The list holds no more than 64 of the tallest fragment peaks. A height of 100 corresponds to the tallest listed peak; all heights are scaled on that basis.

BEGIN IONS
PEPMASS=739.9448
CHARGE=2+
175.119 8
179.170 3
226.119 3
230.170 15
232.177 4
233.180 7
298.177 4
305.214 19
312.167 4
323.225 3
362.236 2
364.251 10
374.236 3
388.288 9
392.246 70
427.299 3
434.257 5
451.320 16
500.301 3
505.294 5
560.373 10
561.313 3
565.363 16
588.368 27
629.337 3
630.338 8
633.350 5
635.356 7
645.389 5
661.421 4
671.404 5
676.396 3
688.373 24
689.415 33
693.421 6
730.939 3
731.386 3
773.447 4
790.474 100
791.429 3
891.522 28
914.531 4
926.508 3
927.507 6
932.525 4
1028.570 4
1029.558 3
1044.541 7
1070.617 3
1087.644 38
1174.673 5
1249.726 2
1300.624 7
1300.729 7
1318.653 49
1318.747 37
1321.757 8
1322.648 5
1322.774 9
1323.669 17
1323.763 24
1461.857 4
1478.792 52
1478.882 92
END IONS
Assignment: (+304.21)-SPVTPQNK(+304.21) [confident, 99%]
Mass error: +0.0 ppm
Share of listed intensity explained: 57%
Bond coverage: 6 of 7
Protein's organism: Python bivittatus
Measured neutral mass: 1477.875 Da
Matched peaks:
- y1, 451.320
- y2, 565.363
- y3, 693.421
- y4, 790.474
- y5, 891.522
- y7, 1087.644
- b1, 392.246
- b3, 588.368
- b4, 689.415
- b6, 914.531
- b7, 1028.570
- y3-NH3, 676.396
- y4-NH3, 773.447
- y7-NH3, 1070.617
- b4-H2O, 671.404
- a1, 364.251
- a3, 560.373
- a4, 661.421
- precursor-H2O++, 730.939
- precursor, 1478.882
- internal PQ, 226.119
- internal PVT, 298.177
- intact tag, 305.214
- b7 13C, 1029.558

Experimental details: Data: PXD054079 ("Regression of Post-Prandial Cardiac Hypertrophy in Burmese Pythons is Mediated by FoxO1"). Species: Python bivittatus. The sample: material: heart ventricle tissue; mixed: pooled feeding timepoints (TMT multiplex). For digestion, trypsin was used. The mass spectrometer used for acquisition was Q Exactive HF-X. Processing: isotope clusters collapsed and converted to charge 1; other peaks left as measured.